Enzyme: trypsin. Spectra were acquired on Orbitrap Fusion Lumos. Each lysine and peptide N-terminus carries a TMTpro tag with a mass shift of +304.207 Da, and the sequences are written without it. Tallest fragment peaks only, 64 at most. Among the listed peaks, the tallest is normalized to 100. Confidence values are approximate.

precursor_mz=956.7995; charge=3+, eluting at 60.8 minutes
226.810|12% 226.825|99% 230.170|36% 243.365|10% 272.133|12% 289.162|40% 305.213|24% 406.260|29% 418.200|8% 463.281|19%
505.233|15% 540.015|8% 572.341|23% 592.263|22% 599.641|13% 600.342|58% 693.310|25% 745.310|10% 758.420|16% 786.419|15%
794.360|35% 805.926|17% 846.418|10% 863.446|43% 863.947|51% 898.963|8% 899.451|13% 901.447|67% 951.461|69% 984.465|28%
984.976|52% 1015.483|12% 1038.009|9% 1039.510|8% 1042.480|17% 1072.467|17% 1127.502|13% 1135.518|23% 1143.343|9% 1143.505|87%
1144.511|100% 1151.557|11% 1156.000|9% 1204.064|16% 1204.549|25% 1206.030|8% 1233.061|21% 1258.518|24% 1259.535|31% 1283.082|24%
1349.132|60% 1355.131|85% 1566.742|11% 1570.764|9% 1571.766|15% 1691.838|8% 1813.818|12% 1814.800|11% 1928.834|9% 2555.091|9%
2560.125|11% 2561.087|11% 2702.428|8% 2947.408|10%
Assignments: 289.162 y2; 418.200 y3; 505.233 y4; 592.263 y5; 693.310 y6; 794.360 y7; 1072.467 y9; 1143.505 y10; 1258.518 y11; 984.465 y14++; 406.260 b1; 463.281 b2; 600.342 b3; 786.419 b4; 901.447 b5; 1015.483 b6; 805.926 b8++; 863.446 b9++; 898.963 b10++; 1038.009 b12++; 272.133 y2-NH3; 572.341 a3; 758.420 a4; 305.213 whole tag; 863.947 b9++ isotope; 1144.511 y10 isotope
Matches: {"TGHWDNYKDAMFTTSSENR": 0.99}
Monoisotopic mass: 2867.3794 Da | Error: -0.9 ppm | Share of listed intensity explained: 50% | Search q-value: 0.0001 | Measured neutral mass: 2867.377 Da